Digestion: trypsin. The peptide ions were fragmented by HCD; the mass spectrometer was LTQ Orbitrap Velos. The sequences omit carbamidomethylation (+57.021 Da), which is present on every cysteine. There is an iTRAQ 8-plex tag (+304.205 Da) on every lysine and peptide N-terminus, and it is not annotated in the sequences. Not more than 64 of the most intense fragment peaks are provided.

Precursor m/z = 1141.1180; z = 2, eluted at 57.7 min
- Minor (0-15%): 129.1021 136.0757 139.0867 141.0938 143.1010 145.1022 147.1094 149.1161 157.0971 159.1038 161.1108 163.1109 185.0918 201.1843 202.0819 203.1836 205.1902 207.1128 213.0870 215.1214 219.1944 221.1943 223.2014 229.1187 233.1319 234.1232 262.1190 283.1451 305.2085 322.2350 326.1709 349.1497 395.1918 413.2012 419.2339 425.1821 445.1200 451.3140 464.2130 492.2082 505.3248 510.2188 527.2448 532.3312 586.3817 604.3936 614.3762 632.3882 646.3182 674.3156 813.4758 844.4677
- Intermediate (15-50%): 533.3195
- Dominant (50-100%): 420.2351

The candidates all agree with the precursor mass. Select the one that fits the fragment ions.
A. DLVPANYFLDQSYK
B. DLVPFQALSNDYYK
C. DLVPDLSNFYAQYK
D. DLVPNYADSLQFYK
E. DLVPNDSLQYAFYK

DLVPDLSNFYAQYK, option C.

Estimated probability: 0.99
Ion assignments: 451.3140: y1, 614.3762: y2, 813.4758: y4, 420.2351: b1, 533.3195: b2, 632.3882: b3, 844.4677: b5, 505.3248: a2, 604.3936: a3, 185.0918: int. PD-CO, 202.0819: int. SN, 213.0870: int. PD, 229.1187: int. DL, 234.1232: int. NF-CO, 262.1190: int. NF, 326.1709: int. PDL, 349.1497: int. SNF, 413.2012: int. PDLS, 425.1821: int. NFY, 527.2448: int. PDLSN, 674.3156: int. PDLSNF, 136.0757: Imm-Y, 305.2085: whole tag